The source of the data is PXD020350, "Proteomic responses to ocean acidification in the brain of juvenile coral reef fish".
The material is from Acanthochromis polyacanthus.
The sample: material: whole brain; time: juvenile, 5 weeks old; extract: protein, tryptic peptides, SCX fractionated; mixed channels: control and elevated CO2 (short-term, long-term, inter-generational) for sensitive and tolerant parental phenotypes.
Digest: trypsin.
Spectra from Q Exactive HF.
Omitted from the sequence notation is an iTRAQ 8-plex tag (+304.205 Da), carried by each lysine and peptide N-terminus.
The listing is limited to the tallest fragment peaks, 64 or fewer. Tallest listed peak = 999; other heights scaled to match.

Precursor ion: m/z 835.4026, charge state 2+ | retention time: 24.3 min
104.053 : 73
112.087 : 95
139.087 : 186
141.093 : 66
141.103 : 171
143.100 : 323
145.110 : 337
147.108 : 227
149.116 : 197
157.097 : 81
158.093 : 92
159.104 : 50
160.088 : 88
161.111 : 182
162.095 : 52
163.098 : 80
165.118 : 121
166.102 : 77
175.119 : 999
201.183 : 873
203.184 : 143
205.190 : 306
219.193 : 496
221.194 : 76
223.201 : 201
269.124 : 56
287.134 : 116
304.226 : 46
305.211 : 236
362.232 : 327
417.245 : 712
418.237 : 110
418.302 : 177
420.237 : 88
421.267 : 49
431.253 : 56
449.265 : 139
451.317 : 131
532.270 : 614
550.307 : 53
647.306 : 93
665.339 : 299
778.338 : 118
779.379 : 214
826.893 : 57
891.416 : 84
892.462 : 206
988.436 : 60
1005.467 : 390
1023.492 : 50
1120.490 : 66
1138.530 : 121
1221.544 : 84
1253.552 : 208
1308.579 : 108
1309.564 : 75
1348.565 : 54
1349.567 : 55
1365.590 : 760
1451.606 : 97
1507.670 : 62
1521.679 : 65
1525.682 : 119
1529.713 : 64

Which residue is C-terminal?
R (arginine).

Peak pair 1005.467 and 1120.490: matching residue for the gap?
They sit 115.023 apart, and that matches aspartate (D) (residue mass 115.027).

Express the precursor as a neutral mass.
Multiplying (m/z − 1.00728) by 2 gives a neutral mass of 1668.791 Da.

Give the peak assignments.
175.119 [y1 +R], 417.245 [y3 +IE], 532.270 [y4 +D], 647.306 [y5 +D], 778.338 [y6 +M], 891.416 [y7 +L], 1005.467 [y8 +N], 1120.490 [y9 +D], 1221.544 [y10 +T], 1308.579 [y11 +S], 362.232 [b1 +G], 449.265 [b2 +S], 550.307 [b3 +T], 665.339 [b4 +D], 779.379 [b5 +N], 892.462 [b6 +L], 1023.492 [b7 +M], 1138.530 [b8 +D], 1253.552 [b9 +D], 158.093 [y1-NH3], 287.134 [y2-NH3], 988.436 [y8-NH3], 431.253 [b2-H2O], 421.267 [a2], 826.893 [parent-NH3 2+], 104.053 [imm M], 112.087 [imm R-NH3], 305.211 [cleaved tag]

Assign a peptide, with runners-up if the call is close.
1. GSTDNLMDDIER (99%)

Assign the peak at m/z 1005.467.
Assignment for m/z 1005.467: y8, i.e. the last 8 residues (NLMDDIER), charge 1+.

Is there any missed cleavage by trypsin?
No.

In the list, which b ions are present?
b1, b2, b3, b4, b5, b6, b7, b8 and b9.